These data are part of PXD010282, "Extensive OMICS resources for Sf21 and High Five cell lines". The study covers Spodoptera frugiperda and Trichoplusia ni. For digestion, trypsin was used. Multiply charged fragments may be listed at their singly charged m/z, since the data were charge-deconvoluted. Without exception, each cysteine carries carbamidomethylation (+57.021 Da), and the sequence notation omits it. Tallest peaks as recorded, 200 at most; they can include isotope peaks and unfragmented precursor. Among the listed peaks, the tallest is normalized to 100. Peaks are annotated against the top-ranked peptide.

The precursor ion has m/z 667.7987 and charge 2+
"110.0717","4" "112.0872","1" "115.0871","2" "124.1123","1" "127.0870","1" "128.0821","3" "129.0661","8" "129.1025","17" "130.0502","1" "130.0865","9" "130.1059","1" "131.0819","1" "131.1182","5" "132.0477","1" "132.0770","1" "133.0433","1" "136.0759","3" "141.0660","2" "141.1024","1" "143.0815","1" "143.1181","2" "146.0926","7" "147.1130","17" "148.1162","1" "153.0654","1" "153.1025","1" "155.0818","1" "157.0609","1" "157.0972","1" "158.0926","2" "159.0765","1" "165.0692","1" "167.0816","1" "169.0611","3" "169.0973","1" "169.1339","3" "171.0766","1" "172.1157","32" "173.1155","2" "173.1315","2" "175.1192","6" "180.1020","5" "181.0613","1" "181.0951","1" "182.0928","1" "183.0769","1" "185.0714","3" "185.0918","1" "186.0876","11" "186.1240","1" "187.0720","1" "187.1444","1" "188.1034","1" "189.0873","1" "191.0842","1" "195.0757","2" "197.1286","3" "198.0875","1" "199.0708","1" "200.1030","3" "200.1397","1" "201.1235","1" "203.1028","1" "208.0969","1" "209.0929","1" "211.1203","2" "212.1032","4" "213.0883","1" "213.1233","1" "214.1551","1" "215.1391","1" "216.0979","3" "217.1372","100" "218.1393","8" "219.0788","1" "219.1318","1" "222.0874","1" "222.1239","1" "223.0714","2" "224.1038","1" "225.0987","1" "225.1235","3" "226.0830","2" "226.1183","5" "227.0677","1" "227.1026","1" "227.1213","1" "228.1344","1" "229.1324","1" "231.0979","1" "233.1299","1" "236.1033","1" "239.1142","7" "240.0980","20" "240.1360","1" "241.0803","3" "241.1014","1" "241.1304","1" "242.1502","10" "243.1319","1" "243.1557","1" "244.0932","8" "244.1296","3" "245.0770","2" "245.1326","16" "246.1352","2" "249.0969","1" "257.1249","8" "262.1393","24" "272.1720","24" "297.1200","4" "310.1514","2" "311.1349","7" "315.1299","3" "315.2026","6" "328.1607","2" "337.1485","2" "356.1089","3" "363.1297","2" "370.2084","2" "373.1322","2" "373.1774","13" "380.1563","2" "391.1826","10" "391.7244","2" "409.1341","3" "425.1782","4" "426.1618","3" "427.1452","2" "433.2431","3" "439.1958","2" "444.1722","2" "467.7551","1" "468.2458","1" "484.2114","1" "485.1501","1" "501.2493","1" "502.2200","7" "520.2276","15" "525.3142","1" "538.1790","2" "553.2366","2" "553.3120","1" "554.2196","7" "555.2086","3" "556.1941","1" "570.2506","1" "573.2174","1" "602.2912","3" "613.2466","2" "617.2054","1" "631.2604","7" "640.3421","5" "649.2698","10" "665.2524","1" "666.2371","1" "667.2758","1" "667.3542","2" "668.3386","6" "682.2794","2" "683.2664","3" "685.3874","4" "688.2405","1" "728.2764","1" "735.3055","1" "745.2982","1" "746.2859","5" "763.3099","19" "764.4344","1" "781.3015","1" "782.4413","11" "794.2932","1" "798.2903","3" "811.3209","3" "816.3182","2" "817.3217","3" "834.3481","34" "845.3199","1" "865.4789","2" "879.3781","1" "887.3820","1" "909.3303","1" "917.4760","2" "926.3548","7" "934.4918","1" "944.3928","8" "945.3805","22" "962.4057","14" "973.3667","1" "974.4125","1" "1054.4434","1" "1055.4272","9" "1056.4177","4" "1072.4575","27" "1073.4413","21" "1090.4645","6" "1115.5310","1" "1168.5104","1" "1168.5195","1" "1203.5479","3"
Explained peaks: 147.1130 [y1]; 262.1393 [y2]; 391.1826 [y3]; 520.2276 [y4]; 649.2698 [y5]; 763.3099 [y6]; 834.3481 [y7]; 962.4057 [y8]; 1090.4645 [y9]; 1203.5479 [y10]; 245.1326 [b2]; 501.2493 [b4]; 129.1025 [y1-H2O]; 130.0865 [y1-NH3]; 244.1296 [y2-H2O]; 631.2604 [y5-H2O]; 745.2982 [y6-H2O]; 746.2859 [y6-NH3]; 817.3217 [y7-NH3]; 944.3928 [y8-H2O]; 945.3805 [y8-NH3]; 1072.4575 [y9-H2O]; 217.1372 [a2]; 158.0926 [int(AN-CO)]; 186.0876 [int(AN)]; 200.1030 [int(QA)]; 214.1551 [int(LQ-CO)]; 216.0979 [int(NE-CO)]; 226.0830 [int(NE-H2O)]; 227.0677 [int(ED-H2O)]; 242.1502 [int(LQ)]; 244.0932 [int(NE)]; 245.0770 [int(ED)]; 257.1249 [int(QQ)]; 297.1200 [int(ANE-H2O)]; 315.1299 [int(ANE)]; 328.1607 [int(QQA)]; 370.2084 [int(LQQ)]; 444.1722 [int(ANEE)]; 130.1059 [y1-H2O isotope]; 148.1162 [y1 isotope]; 218.1393 [a2 isotope]; 243.1557 [int(LQ) isotope]; 246.1352 [b2 isotope]
Putative peptide: MLQQANEEEDK
Posterior probability: 99%
Other possibilities: none found
Mods: none
Theoretical neutral mass: 1333.5820 Da
Precursor mass error: +0.6 ppm
Explained intensity: 52%
Precursor neutral mass: 1333.583 Da
Order not fixed by the main ion series: none